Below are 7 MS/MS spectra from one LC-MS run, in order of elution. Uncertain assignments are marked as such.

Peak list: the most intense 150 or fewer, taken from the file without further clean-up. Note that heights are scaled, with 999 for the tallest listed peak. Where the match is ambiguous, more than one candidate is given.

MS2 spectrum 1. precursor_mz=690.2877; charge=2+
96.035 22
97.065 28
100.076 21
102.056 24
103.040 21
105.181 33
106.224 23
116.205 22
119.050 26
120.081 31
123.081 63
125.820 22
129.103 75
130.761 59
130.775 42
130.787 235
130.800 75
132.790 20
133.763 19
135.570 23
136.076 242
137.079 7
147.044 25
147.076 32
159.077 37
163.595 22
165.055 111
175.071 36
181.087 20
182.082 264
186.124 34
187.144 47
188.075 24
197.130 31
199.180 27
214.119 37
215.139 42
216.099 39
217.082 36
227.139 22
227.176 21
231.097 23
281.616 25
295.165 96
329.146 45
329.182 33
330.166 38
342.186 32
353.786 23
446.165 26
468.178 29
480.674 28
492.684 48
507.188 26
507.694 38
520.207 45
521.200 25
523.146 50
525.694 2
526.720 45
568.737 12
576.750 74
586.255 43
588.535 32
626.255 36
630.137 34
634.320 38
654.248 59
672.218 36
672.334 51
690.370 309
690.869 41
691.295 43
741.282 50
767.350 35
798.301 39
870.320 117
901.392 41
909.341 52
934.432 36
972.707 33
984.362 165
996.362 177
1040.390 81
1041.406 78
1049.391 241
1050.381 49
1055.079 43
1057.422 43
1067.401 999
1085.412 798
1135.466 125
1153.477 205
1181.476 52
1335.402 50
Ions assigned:
- y1, 182.082
- y2, 295.165
- b2, 159.077
- b6, 654.248
- b7, 741.282
- b8, 870.320
- b9, 984.362
- b9++, 492.684
- b10, 1085.412
- b10-H2O, 1067.401
- b11-NH3, 1181.476
- a6, 626.255
- a10, 1057.422
- int TL-CO, 187.144
- int TL-H2O, 197.130
- int TL, 215.139
- int NT, 216.099
- int SE, 217.082
- int NTL, 329.182
- imm. E, 102.056
- imm. Y, 136.076
- imm. Y M+1, 137.079
Proposed peptide: ASEDNHSENTLY
Confidence: 0.95
Mods: none | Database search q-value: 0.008 | Neutral mass: 1378.561 Da

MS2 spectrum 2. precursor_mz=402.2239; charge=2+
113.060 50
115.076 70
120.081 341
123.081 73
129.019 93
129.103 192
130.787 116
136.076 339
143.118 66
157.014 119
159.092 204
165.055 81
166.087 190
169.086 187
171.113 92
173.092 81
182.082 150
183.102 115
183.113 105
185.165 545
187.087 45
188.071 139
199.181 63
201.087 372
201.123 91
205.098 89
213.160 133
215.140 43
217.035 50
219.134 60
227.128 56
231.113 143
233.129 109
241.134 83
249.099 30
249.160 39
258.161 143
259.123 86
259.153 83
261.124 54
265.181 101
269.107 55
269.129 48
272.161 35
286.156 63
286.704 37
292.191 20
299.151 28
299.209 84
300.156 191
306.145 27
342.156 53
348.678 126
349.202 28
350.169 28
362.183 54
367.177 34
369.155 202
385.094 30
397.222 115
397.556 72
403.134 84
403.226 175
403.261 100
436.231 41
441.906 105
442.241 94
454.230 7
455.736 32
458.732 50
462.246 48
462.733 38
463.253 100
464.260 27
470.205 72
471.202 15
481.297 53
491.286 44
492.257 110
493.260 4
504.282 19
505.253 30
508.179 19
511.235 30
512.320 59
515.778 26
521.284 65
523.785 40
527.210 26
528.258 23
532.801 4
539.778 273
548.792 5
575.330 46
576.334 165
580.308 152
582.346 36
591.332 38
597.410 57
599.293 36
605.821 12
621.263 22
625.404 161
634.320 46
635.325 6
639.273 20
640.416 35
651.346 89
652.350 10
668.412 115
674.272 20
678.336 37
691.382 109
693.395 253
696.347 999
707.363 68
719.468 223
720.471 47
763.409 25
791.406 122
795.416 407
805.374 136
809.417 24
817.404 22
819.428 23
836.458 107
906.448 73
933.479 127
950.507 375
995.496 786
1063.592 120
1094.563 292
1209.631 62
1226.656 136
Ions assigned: none made
Proposed peptide: unassigned
Neutral mass: 802.433 Da
Seems to contain ions of: LVAEVPKEHW (3+, m/z 403.22): y1 205.098, b2 213.160, y2 342.156, y3 471.202, y4 599.293, y5 696.347, y6 795.416, y8 995.496, y9 1094.563

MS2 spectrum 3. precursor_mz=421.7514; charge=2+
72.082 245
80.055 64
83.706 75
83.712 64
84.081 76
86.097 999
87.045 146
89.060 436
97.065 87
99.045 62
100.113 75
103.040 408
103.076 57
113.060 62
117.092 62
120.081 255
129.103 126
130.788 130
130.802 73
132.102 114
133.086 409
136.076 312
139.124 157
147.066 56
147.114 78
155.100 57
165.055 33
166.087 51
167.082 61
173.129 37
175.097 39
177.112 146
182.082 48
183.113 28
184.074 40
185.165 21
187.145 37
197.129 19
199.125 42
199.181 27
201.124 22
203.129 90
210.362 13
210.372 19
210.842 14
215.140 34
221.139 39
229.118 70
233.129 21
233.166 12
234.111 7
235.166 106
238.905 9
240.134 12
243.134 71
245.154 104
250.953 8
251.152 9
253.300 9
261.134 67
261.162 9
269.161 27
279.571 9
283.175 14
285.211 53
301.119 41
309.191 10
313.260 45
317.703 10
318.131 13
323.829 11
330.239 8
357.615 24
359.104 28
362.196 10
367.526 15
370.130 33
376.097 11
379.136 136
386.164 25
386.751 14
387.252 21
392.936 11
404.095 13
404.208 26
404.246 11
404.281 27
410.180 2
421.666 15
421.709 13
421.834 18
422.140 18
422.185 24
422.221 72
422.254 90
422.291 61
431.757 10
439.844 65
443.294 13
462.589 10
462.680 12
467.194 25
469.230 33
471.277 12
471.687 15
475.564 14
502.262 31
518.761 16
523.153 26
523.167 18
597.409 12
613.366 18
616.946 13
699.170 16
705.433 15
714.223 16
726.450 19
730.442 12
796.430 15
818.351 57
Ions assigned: none made
Proposed peptide: no peptide assigned
Neutral mass: 841.488 Da

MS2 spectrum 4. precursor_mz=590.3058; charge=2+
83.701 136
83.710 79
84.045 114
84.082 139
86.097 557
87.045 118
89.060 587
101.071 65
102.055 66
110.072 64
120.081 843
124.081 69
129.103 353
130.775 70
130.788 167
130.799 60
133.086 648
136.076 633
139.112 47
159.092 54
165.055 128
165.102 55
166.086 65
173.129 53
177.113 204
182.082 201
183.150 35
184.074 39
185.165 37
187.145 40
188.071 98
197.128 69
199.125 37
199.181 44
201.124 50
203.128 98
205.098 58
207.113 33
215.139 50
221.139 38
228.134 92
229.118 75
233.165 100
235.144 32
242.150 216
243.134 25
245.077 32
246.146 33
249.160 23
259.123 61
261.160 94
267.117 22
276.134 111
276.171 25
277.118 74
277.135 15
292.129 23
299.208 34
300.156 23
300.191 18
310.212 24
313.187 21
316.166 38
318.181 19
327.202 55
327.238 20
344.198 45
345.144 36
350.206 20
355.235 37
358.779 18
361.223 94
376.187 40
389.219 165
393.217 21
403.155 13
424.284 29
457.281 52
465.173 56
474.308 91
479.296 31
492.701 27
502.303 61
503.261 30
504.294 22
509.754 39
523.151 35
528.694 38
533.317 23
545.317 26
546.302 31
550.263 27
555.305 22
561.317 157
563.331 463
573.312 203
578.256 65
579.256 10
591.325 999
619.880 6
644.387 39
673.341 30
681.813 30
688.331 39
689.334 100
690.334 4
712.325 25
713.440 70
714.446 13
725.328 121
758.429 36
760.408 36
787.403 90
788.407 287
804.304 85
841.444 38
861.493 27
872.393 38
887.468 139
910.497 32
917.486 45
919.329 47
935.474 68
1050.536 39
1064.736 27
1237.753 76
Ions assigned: none made
Proposed peptide: not identified
Neutral mass: 1178.597 Da

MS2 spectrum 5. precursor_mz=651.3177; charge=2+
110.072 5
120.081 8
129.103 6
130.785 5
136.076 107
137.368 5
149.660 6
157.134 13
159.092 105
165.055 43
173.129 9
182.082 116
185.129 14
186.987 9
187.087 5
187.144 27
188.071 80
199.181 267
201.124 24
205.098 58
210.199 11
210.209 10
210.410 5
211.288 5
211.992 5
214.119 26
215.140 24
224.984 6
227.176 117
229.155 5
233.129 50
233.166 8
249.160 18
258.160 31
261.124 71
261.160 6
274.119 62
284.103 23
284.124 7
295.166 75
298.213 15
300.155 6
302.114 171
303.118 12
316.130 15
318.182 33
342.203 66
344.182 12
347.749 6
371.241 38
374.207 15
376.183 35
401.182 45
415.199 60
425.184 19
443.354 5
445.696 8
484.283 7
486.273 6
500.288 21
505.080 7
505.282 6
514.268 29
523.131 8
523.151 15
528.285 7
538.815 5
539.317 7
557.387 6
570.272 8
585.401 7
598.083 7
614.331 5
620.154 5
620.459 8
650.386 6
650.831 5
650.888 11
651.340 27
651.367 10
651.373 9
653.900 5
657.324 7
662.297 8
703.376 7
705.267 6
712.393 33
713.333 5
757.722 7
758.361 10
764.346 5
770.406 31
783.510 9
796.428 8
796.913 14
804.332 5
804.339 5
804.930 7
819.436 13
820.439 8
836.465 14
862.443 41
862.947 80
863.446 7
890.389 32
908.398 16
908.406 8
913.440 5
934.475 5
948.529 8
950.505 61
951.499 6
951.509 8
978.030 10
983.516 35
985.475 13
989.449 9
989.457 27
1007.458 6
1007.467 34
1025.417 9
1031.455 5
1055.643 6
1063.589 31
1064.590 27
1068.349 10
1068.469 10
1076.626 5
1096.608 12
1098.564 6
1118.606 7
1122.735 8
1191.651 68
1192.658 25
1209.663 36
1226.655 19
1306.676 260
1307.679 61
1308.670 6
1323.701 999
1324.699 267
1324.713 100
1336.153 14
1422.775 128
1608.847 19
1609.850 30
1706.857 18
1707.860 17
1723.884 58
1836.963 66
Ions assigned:
- y1, 182.082
- y2, 295.166
- b2, 215.140
- b3, 344.182
- b7, 764.346
- b9, 908.398
- b10, 1007.467
- b9-H2O, 890.389
- b10-H2O, 989.457
- a2, 187.144
- imm. F, 120.081
- imm. Y, 136.076
Proposed peptide: TLEFGSESGVLY
Confidence: 0.90
Mods: none | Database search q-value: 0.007 | Neutral mass: 1300.621 Da

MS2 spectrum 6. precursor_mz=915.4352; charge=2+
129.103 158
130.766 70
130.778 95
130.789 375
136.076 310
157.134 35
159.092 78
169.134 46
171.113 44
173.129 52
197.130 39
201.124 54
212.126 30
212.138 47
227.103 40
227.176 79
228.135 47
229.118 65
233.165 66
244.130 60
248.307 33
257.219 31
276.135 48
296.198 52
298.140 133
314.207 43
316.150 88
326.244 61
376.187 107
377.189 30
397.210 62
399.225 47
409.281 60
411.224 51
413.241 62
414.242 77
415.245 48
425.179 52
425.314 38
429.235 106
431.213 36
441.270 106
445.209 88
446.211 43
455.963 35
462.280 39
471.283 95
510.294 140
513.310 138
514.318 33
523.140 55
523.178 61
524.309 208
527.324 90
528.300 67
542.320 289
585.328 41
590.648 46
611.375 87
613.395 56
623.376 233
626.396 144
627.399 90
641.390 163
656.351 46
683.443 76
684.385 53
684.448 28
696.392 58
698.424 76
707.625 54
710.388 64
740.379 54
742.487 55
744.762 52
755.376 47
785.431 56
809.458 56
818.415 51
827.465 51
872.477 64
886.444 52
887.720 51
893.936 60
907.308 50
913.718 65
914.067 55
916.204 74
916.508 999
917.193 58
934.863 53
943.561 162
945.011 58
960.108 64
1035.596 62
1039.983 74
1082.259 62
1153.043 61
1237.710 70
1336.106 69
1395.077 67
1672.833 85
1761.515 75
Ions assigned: none made
Proposed peptide: no reliable match
Neutral mass: 1828.856 Da

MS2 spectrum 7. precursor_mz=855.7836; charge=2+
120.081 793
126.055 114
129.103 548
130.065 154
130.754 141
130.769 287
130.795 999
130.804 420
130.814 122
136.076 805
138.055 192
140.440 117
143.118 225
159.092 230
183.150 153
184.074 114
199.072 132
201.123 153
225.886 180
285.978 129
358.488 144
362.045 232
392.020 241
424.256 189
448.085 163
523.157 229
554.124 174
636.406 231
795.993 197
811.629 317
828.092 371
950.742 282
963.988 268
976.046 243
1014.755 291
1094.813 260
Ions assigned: none made
Proposed peptide: unidentified
Neutral mass: 1709.553 Da

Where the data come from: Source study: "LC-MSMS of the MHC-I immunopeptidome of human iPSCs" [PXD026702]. The sample under study is from Homo sapiens. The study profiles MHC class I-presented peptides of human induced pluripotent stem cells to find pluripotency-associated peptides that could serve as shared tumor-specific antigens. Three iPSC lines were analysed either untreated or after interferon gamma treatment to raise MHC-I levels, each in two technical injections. Protease treatment was omitted before the peptides were measured. Spectra were acquired on Q Exactive HF.